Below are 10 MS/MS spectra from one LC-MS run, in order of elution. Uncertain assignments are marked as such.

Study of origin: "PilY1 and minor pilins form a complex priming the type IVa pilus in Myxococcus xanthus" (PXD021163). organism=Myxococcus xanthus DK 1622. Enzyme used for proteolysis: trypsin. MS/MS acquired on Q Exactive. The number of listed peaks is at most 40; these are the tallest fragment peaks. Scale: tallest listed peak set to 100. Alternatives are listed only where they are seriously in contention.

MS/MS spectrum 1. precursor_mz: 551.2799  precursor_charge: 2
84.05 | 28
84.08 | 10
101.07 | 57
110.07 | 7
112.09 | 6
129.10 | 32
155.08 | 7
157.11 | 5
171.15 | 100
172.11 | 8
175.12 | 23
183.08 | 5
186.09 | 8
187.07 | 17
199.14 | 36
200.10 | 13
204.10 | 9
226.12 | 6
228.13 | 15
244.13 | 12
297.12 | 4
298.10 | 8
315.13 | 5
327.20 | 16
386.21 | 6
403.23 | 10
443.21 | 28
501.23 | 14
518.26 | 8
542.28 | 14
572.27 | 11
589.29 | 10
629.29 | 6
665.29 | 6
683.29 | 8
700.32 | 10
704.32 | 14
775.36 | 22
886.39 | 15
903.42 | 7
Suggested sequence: INVEGDDALR
Reliability: 0.65
Peaks accounted for:
E-H2O immonium: 84.05
R-NH3 immonium: 112.09
y1-H2O: 157.11
y1: 175.12
b2: 228.13
b3: 327.20
y5-NH3: 572.27
y5: 589.29
y6-NH3: 629.29
y7: 775.36

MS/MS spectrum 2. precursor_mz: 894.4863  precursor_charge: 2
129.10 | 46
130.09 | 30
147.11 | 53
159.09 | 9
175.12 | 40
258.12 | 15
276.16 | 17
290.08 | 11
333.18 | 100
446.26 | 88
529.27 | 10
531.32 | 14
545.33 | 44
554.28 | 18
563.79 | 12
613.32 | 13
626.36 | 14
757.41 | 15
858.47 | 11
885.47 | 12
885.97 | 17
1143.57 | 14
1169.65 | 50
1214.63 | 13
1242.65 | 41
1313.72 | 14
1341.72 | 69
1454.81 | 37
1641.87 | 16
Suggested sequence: none found

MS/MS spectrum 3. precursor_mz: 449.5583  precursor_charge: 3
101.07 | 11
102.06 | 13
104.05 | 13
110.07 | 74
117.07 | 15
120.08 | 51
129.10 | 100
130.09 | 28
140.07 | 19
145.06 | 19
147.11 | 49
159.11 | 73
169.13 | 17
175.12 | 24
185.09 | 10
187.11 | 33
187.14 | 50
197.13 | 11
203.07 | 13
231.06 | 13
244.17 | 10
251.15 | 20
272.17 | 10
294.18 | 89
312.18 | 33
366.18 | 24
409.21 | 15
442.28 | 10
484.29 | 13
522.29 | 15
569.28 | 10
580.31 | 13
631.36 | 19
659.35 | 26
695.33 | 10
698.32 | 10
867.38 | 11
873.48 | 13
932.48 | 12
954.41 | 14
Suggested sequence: unidentified

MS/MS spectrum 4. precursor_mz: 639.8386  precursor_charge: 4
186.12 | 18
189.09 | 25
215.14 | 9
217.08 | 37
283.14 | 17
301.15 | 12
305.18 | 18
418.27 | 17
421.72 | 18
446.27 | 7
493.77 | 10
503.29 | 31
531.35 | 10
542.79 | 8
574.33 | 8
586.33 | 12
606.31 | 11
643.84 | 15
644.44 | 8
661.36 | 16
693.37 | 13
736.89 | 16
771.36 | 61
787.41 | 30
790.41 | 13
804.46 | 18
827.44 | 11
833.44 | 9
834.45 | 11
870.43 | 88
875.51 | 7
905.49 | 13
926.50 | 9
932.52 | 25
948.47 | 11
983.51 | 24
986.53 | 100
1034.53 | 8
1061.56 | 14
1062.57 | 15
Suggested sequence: AGLREEDVITSVNGKPVESAGGLTR selected as M+1
Reliability: 0.90
Calculated monoisotopic mass: 2554.3351 Da
Peaks accounted for:
y3-H2O^2+: 186.12
int TS: 189.09
int IT: 215.14
int ES: 217.08
int SVN-H2O: 283.14
int SVN: 301.15
y4: 446.27
y10^2+: 493.77
y5: 503.29
b10^2+: 542.79
y6: 574.33
y12^2+: 586.33
y7: 661.36
b7: 771.36
y8: 790.41
y17-H2O^2+: 834.45
b8: 870.43
b9: 983.51
y10: 986.53

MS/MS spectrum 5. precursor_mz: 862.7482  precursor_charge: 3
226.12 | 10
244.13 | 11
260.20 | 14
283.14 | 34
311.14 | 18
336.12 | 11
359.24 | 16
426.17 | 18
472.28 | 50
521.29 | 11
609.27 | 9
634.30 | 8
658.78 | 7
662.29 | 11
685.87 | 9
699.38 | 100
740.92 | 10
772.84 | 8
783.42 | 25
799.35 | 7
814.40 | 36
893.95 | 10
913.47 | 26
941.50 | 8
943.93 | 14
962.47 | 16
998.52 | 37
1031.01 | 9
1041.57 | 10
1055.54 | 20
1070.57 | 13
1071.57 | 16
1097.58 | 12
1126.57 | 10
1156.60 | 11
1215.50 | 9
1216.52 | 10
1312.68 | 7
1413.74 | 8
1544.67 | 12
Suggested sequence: unassigned
A peptide near this m/z would explain some peaks: FYTGGTVGGTPVDPDIK, charge 2, m/z 862.43; its peaks: y2 260.20, b2 311.14, y4 472.28, y7 783.42, y9 941.50, y10 998.52, y11 1097.58, y14 1312.68

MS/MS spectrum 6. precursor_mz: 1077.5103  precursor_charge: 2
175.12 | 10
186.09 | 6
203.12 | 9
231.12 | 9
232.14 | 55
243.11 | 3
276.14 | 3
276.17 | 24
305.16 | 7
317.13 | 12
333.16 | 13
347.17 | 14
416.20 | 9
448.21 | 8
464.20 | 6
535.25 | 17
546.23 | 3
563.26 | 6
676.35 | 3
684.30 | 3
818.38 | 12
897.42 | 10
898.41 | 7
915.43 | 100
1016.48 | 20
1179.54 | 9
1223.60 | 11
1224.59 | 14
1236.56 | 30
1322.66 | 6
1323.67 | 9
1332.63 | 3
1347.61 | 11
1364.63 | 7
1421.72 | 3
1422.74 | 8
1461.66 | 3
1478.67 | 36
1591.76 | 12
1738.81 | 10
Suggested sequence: ASIWRYGNFELHFGEDGR
Reliability: 0.60
Peaks accounted for:
y1: 175.12
y2: 232.14
y3: 347.17
b10: 1224.59

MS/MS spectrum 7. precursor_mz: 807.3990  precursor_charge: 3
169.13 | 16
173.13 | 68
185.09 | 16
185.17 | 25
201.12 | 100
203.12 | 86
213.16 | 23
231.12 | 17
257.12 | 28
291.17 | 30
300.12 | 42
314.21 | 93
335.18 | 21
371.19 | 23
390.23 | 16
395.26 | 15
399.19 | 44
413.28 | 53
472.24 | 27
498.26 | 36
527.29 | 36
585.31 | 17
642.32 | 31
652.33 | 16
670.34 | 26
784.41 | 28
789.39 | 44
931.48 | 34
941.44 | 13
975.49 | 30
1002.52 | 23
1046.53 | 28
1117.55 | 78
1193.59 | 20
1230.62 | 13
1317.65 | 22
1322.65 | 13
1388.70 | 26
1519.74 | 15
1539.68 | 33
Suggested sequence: not identified

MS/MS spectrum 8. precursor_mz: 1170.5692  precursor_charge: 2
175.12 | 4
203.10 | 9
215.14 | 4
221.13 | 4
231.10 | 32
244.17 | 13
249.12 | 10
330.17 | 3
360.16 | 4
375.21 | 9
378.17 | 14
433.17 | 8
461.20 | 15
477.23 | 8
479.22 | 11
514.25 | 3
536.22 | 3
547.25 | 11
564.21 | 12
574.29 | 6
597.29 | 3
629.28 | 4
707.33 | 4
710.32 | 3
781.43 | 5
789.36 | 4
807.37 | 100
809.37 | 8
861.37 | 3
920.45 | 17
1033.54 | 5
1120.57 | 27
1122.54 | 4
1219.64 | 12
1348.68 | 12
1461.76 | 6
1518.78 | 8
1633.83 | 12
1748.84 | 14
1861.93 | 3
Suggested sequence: unassigned

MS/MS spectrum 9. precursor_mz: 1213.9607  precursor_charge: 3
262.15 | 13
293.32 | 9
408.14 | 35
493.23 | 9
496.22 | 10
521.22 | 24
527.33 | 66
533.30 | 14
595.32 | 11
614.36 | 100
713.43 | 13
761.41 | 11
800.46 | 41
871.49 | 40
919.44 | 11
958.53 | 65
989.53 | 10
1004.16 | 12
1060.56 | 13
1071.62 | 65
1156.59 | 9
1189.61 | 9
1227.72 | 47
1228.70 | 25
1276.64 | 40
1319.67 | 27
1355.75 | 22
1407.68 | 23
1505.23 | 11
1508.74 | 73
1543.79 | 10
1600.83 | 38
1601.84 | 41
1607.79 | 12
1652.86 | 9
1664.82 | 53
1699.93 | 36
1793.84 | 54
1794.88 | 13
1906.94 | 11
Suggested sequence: unknown

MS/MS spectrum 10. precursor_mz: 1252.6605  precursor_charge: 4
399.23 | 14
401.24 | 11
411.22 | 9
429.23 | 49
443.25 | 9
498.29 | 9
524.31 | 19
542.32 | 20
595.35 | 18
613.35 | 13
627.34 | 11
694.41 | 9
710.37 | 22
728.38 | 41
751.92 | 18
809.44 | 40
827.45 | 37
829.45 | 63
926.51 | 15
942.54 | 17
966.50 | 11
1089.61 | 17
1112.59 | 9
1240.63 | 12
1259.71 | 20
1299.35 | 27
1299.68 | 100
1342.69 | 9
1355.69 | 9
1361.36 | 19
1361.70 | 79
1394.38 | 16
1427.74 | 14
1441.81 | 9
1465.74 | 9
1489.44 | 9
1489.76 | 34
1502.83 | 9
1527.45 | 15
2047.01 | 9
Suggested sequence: unknown